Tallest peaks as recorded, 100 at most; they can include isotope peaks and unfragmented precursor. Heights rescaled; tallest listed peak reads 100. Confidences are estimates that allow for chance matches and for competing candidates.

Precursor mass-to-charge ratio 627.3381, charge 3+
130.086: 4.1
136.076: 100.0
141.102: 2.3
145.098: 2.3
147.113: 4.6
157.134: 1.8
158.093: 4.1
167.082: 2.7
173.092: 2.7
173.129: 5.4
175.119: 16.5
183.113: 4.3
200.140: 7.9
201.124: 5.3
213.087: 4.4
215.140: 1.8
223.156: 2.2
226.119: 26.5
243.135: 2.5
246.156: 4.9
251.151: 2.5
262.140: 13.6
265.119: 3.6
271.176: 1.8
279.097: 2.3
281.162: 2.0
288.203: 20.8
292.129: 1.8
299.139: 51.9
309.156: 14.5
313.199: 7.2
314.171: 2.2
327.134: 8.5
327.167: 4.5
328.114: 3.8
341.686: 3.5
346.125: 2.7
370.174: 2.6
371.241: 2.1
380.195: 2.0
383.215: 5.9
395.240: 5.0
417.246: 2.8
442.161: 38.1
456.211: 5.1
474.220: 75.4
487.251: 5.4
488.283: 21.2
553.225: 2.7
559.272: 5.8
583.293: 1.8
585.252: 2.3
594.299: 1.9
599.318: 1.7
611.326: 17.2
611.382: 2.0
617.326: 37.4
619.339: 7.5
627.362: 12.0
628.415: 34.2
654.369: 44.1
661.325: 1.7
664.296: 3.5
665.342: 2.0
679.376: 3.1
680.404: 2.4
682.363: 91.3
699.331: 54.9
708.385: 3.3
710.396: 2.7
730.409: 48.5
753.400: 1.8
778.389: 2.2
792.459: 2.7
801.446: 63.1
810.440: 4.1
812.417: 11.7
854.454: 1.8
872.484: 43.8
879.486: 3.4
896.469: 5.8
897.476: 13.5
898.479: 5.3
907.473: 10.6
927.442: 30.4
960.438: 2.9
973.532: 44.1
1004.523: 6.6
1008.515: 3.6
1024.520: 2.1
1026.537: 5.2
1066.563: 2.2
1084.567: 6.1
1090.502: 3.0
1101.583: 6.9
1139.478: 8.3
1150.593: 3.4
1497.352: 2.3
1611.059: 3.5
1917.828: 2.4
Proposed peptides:
1) VGRPSNAPQTAALEAELR - confident
Elemental formula: C79H134N26O27
Backbone bonds with an ion: 13 of 17
Protein match: Fuse-binding protein-interacting repressor siahbp1, putative (G4LVJ1)
Residues: 166-183
Taxon: Schistosoma mansoni
Measured neutral mass: 1878.992 Da
Ion assignments: 158.093 is y1-17, 175.119 is y1, 271.176 is y2-17, 288.203 is y2, 309.156 is int. PQT-18, 313.199 is b3, 314.171 is int. ALE, 327.167 is int. PQT, 341.686 is b7(2+), 370.174 is int. PSNA, 417.246 is y3, 488.283 is y4, 594.299 is b6-17, 599.318 is y5-18, 611.326 is b6, 617.326 is y5, 654.369 is a7, 665.342 is b7-17, 682.363 is b7, 730.409 is y6, 801.446 is y7, 872.484 is y8, 879.486 is a9, 907.473 is b9, 973.532 is y9, 1008.515 is b10, 1084.567 is y10-17, 1101.583 is y10, 1150.593 is b12
Apparently also in the isolation window: YYDLPQPDDK (2+), giving 147.113 is y1, 262.140 is y2, 327.134 is b2, 442.161 is b3, 474.220 is y4, 699.331 is y6, 812.417 is y7, 927.442 is y8, 1090.502 is y9

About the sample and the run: Material from Schistosoma mansoni was analysed. Sample details: material: esophageal fragment; time: adult, 45 days after mouse infection. Protein cleavage by trypsin.